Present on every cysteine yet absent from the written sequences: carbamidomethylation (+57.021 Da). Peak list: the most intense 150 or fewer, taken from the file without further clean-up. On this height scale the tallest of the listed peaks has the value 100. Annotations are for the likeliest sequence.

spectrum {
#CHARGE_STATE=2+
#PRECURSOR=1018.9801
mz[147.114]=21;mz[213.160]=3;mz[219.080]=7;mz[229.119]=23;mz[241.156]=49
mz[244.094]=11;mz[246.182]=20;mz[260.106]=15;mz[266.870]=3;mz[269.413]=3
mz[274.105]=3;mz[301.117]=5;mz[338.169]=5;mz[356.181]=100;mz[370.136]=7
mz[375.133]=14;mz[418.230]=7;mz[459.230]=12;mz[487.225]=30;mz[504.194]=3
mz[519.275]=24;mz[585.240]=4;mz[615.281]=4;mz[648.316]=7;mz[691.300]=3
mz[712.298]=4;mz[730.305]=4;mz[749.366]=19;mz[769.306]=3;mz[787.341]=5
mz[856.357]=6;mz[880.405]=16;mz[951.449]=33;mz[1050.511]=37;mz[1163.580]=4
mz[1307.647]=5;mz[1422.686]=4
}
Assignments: 356.181 b3, 241.156 b2, 1050.511 y10, 951.449 y9, 487.225 b4, 519.275 y5, 229.119 int LD, 147.114 y1, 246.182 y2, 749.366 y7, 880.405 y8, 260.106 int MQ, 375.133 int DMQ, 459.230 a4, 244.094 int QD, 418.230 y4, 648.316 y6, 856.357 b8-H2O, 301.117 int QDG, 787.341 b7, 338.169 b3-H2O, 1307.647 y13, 1163.580 y11, 730.305 b6, 615.281 b5, 712.298 b6-H2O, 1422.686 y14, 213.160 a2, 769.306 b7-H2O, 274.105 int TGD
Leading candidate: [+27.9949]-VLDMQDGSIVAMTETGDVK [high, 85%]; else other [very low, 15%]
Modifications: formylation on the N-terminus
Calculated monoisotopic mass: 2035.9442 Da
Precursor error: +0.7 ppm
Explained intensity: 94%
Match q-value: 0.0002
From protein: Translation elongation factor IF5A C-terminal domain-containing protein (SMACR_01601, A0A8S8ZZ67)
Residues: 108-126
Observed mass: 2035.946 Da

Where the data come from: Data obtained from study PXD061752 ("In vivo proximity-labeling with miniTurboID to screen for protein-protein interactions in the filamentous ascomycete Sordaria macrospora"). Organism(s): Sordaria macrospora. Experimental condition: material: mycelium, biotin affinity-enriched proteins; medium: Biomalt maize medium. Proteins were cut into peptides with trypsin. Source instrument: Q Exactive HF. Fragments with a clear isotope pattern were recalculated as singly charged ions.